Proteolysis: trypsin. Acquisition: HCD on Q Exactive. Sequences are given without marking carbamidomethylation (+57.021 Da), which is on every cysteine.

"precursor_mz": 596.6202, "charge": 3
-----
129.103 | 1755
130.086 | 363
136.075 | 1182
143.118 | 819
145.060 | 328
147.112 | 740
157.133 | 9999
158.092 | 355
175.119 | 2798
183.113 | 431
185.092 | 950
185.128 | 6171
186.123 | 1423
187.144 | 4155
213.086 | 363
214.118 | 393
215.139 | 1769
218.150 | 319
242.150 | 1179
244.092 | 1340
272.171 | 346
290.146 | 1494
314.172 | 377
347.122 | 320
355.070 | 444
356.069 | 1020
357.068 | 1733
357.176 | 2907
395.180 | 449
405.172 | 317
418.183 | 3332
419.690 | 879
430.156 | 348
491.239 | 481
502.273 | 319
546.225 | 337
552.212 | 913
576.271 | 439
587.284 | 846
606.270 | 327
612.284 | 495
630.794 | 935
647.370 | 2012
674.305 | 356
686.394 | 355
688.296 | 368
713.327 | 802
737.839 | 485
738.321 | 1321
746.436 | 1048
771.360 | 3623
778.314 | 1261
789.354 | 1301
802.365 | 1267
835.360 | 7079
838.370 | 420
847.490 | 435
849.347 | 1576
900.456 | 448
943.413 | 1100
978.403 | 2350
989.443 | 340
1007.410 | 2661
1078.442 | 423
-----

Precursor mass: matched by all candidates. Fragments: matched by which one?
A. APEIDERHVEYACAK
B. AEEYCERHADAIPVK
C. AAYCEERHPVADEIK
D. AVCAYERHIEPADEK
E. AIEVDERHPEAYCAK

Best fit: E

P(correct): 0.99
Annotated peaks: 147.112 (y1+) | 218.150 (y2+) | 612.284 (y5+) | 838.370 (y7+) | 419.690 (y7++) | 630.794 (y10++) | 688.296 (y11++) | 737.839 (y12++) | 802.365 (y13++) | 185.128 (b2+) | 314.172 (b3+) | 129.103 (y1-H2O+) | 130.086 (y1-NH3+) | 157.133 (a2+) | 136.075 (immonium Y)